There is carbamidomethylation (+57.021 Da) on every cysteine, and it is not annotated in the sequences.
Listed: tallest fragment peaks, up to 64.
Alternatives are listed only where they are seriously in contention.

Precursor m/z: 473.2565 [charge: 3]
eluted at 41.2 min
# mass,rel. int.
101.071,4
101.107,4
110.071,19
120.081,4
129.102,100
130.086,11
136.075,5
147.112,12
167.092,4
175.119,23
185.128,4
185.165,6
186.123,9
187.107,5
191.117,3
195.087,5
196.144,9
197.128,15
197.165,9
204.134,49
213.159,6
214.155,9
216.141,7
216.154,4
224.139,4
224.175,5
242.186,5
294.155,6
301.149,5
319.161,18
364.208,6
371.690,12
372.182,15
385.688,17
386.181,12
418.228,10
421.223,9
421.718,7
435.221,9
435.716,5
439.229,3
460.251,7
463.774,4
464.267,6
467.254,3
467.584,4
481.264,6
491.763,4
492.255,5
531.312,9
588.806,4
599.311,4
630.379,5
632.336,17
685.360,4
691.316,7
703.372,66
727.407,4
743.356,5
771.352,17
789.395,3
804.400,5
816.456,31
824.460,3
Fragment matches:
- a(1)+, 101.07
- immonium K, 101.11
- immonium H, 110.07
- y(1)-H2O+, 129.10
- y(1)-NH3+, 130.09
- y(1)+, 147.11
- y(2)-H2O+, 186.12
- y(2)-NH3+, 187.11
- y(2)+, 204.13
- a(2)+, 214.16
- b(2)-H2O+, 224.14
- internal GHV, 294.16
- y(3)-H2O+, 301.15
- y(3)+, 319.16
- b(7)-H2O++, 385.69
- b(7)-NH3++, 386.18
- y(4)+, 418.23
- b(8)-H2O++, 435.22
- b(8)-NH3++, 435.72
- b(4)-H2O+, 439.23
- parent-H2O+++, 467.25
- parent-NH3+++, 467.58
- y(9)++, 481.26
- b(9)-H2O++, 491.76
- b(9)-NH3++, 492.26
- y(5)+, 531.31
- y(11)++, 588.81
- y(6)+, 630.38
- b(7)-NH3+, 771.35
- y(8)+, 824.46
Shortlist: {"QLTNHGHVLVDGK": 0.99}
PTMs: none
Molecular formula: C61H100N20O19
Mass error: +0.2 ppm
Matched intensity: 53%
Bond coverage: 9 of 12
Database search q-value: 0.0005
Observed mass: 1416.748 Da

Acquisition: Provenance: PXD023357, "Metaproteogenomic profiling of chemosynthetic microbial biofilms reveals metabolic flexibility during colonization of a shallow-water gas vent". Sample details: organism: microbial mat metagenome (Epsilon- and Gammaproteobacteria); material: filamentous microbial biofilm; setting: shallow-water marine gas vent, about 3 m depth; extract: total protein, Laemmli buffer and urea, in-gel trypsin digest; method: label-free nanoLC-MS/MS, C18, Q Exactive HF, data-dependent acquisition. Digestion: trypsin.